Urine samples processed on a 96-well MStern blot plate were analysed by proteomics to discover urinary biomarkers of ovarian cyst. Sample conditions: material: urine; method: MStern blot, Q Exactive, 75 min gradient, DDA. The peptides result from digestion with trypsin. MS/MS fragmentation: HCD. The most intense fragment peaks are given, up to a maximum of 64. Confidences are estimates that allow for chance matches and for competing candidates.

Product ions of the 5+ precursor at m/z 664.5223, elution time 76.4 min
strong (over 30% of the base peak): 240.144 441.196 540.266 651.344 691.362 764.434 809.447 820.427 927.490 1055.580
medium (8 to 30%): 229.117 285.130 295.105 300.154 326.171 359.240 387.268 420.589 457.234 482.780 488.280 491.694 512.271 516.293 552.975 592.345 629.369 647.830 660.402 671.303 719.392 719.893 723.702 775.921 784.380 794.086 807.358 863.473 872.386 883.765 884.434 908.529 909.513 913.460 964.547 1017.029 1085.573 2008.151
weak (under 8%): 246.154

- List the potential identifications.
  PEVDVMC[Carbamidomethyl]TAFHDNEETFLKKYLYEIAR
Certainty: very strong

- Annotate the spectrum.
  246.154 (y2); 359.240 (y3); 488.280 (y4); 651.344 (y5); 764.434 (y6); 927.490 (y7); 1055.580 (y8); 592.345 (y9 2+); 723.702 (y17 3+); 326.171 (b3); 441.196 (b4); 540.266 (b5); 671.303 (b6); 512.271 (a5)

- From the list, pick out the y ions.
  y2, y3, y4, y5, y6, y7, y8, y9 and y17.

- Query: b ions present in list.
  b3, b4, b5 and b6.

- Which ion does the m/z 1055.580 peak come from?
  At m/z 1055.580: y8, corresponding to the last 8 residues (KYLYEIAR), charge 1+.